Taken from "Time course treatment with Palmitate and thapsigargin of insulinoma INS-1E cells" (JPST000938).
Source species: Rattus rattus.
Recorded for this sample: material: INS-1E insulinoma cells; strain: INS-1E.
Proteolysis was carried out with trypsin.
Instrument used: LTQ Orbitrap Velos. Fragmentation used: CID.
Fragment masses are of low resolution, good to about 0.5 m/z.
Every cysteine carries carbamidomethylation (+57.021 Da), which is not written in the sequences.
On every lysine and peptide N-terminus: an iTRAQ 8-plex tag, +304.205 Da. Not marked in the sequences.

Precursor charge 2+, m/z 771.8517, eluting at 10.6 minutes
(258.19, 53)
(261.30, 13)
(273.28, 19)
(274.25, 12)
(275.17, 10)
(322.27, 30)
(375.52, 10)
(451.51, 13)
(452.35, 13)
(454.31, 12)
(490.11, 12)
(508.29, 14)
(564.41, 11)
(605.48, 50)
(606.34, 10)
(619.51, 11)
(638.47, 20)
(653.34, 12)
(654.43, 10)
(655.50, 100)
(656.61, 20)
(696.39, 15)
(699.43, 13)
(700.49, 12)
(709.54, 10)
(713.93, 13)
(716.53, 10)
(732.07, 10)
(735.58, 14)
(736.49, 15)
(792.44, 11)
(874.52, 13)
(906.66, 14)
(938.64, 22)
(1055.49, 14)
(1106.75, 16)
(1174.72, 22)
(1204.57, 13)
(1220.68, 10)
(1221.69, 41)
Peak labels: y(2)+ (322.27), y(4)+ (508.29), y(8)+ (938.64), b(3)+ (605.48), b(6)+ (906.66), b(8)+ (1106.75), b(9)+ (1221.69), b(9)-NH3+ (1204.57), b(3)+ isotope (606.34)
Rank 1: GQDATEEADM(+15.99)R
Conf.: 99%
Competing matches: none found
Mods: oxidation on M10
Calculated mass: 1541.6935 Da
Backbone bonds with an ion: 5 of 10
Measured neutral mass: 1541.689 Da